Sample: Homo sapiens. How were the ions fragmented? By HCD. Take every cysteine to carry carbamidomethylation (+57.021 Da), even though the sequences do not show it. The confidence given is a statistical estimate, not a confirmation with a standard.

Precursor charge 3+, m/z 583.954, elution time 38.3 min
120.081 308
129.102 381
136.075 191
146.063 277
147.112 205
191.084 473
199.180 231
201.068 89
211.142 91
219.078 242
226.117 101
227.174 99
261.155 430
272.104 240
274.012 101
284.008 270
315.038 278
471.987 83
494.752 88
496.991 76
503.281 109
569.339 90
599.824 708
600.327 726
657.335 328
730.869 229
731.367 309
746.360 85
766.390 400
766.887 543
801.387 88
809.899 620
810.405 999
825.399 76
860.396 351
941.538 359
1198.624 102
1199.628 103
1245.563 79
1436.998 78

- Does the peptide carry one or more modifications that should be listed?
  Negative.

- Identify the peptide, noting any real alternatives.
  MSAFDPLKNQDEINK
Est. probability: 99%
Lower-ranked matches: none in contention

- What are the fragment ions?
  - 810.41: y14^2 isotope
- 600.33: y10^2 isotope
- 599.82: y10^2
- 809.90: y14^2
- 766.89: y13^2 isotope
- 191.08: a2
- 261.16: y2
- 766.39: y13^2
- 129.10: y1-H2O
- 860.40: y7
- 657.34: y11^2
- 731.37: y12^2 isotope
- 120.08: immonium F
- 219.08: b2
- 272.10: b3-H2O
- 730.87: y12^2
- 147.11: y1
- 503.28: y4
- 1199.63: y10 isotope
- 1198.62: y10
- 211.14: internal PL
- 201.07: b2-H2O
- 494.75: y8^2
- 801.39: y14-NH3^2
- 746.36: y6

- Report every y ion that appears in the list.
  y1, y2, y4, y6, y7, y8, y10, y11, y12, y13 and y14.